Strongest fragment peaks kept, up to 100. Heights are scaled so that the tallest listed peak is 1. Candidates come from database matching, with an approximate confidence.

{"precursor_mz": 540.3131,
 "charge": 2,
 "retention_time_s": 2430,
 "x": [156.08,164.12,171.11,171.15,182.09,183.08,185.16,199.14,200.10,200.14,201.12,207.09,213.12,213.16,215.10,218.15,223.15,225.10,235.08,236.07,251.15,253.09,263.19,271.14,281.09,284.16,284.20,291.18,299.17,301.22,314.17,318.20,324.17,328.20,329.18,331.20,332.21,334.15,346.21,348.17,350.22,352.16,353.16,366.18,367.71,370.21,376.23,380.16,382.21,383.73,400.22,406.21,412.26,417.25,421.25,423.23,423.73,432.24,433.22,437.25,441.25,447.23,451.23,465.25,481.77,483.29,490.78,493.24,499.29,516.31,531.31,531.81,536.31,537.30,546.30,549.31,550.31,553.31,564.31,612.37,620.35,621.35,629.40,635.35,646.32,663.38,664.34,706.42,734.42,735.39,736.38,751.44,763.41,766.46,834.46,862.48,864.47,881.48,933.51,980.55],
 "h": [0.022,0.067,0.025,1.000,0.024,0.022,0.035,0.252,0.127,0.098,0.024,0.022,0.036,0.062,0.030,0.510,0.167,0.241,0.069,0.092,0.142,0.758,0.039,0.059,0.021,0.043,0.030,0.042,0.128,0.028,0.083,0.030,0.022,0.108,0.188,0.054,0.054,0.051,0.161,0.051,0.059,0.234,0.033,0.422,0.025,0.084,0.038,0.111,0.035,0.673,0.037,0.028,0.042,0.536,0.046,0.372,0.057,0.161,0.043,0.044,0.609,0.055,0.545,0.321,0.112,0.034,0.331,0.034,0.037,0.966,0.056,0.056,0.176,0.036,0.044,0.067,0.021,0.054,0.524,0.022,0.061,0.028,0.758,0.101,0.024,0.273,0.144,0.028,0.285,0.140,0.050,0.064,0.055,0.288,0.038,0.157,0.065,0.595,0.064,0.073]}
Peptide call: VVDHIVAQAK 99%
Calculated monoisotopic mass: 1078.6135 Da
Precursor error: -1.7 ppm
Protein match: Trigger factor (tig, Q5LR43)
Residues: 413-422
Marked peaks:
218.15,y2
346.21,y3
417.25,y4
516.31,y5
629.40,y6
766.46,y7
383.73,y7++
881.48,y8
441.25,y8++
980.55,y9
490.78,y9++
199.14,b2
314.17,b3
451.23,b4
564.31,b5
663.38,b6
734.42,b7
367.71,b7++
862.48,b8
933.51,b9
200.14,y2-H2O
201.12,y2-NH3
328.20,y3-H2O
329.18,y3-NH3
400.22,y4-NH3
499.29,y5-NH3
612.37,y6-NH3
432.24,y8-H2O++
481.77,y9-H2O++
433.22,b4-H2O
546.30,b5-H2O
171.15,a2
423.23,a4
706.42,a7
531.31,precursor-H2O++
171.11,internal VA
185.16,internal IV-CO
200.10,internal AQ
213.16,internal IV
215.10,internal VD
223.15,internal HI-CO
225.10,internal DH-CO
251.15,internal HI
253.09,internal DH
271.14,internal AQA
284.20,internal IVA
299.17,internal VAQ
350.22,internal HIV
352.16,internal VDH
366.18,internal DHI
370.21,internal VAQA
412.26,internal IVAQ
421.25,internal HIVA
465.25,internal VDHI
531.81,precursor-H2O++ isotope

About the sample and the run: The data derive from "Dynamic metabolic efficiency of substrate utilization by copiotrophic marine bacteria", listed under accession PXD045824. Species in the dataset: Alteromonas macleodii and Ruegeria pomeroyi DSS-3. The proteins were cleaved with trypsin. The measurements were made on Orbitrap Fusion.